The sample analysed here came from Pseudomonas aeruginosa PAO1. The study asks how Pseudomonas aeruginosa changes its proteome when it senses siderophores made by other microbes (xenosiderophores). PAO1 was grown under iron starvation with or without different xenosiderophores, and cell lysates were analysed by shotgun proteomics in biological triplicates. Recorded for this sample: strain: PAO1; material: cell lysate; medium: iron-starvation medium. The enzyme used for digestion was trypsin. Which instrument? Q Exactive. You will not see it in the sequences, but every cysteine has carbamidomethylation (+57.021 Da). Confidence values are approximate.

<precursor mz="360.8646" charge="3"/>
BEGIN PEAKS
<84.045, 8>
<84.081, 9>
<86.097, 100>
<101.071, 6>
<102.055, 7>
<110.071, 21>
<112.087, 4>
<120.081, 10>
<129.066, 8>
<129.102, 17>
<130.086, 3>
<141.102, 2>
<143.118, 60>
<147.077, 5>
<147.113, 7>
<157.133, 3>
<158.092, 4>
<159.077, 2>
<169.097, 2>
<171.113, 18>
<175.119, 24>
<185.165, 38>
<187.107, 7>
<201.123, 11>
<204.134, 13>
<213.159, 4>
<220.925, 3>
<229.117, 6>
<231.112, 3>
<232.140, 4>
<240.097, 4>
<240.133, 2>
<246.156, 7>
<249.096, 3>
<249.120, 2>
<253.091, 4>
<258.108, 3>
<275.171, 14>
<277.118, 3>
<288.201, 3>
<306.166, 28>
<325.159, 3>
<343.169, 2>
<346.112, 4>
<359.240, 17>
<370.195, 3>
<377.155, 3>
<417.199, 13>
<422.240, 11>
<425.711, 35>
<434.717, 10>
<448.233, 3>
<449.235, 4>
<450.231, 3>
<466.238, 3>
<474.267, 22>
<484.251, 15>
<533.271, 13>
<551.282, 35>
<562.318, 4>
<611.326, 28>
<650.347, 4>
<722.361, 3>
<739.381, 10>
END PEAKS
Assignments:
| m/z | ion |
|---|---|
| 175.119 | y1 |
| 288.201 | y2 |
| 359.240 | y3 |
| 474.267 | y4 |
| 611.326 | y5 |
| 306.166 | y5^2 |
| 739.381 | y6 |
| 370.195 | y6^2 |
| 434.717 | y7^2 |
| 484.251 | y8^2 |
| 213.159 | b2 |
| 158.092 | y1-NH3 |
| 425.711 | y7-H2O^2 |
| 185.165 | a2 |
| 201.123 | internal-VE-CO |
| 229.117 | internal-VE |
| 240.097 | internal-EQ-H2O |
| 253.091 | internal-HD |
| 258.108 | internal-EQ |
| 84.045 | imm(E-H2O) |
| 86.097 | imm(L/I) |
| 101.071 | imm(Q) |
| 102.055 | imm(E) |
| 110.071 | imm(H) |
| 112.087 | imm(R-NH3) |
Peptide: LVEQHDALR - 0.99
Calculated mass: 1079.5724 Da; Cleavages seen: 8 of 8; Source protein: PvdL (pvdL, Q9I157); Observed mass: 1079.572 Da; Stretches of unproven order: none